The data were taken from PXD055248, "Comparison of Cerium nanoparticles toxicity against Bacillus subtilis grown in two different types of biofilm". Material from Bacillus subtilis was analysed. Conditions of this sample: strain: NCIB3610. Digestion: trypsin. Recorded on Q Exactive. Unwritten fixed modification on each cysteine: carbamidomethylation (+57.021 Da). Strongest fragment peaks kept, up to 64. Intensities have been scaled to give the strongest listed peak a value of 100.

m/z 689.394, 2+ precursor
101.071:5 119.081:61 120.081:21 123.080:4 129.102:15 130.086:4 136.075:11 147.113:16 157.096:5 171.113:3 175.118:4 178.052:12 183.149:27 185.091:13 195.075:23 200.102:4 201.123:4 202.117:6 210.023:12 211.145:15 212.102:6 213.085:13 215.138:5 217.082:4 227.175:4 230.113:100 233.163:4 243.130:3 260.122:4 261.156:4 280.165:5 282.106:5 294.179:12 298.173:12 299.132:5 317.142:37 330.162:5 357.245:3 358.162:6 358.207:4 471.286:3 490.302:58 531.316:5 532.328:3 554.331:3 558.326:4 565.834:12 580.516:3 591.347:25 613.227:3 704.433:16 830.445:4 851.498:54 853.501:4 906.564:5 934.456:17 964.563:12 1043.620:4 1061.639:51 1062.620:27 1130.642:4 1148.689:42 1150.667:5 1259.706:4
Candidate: TQSPIFLTPVFK, 99%
Modified residues: none | Molecular formula: C67H104N14O17 | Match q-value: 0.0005 | Protein match: Putative mannose-6-phosphate isomerase YvyI (yvyI, P39841) | Protein positions: 2-13 | Organism: Bacillus subtilis
Fragment ions: y1 +K (147.113), y2 +F (294.179), y4 +PV (490.302), y5 +T (591.347), y6 +L (704.433), y7 +F (851.498), y9 +PI (1061.639), y9 2+ (531.316), y10 +S (1148.689), b2 +TQ (230.113), b3 +S (317.142), y1-H2O (129.102), y1-NH3 (130.086), y9-H2O (1043.620), y10-H2O (1130.642), y10-H2O 2+ (565.834), y11-NH3 (1259.706), b2-H2O (212.102), b2-NH3 (213.085), b3-H2O (299.132), a2 (202.117), int SP-CO (157.096), int PI-CO (183.149), int SP (185.091), int PI (211.145), int LT (215.138), imm Q (101.071), imm F (120.081)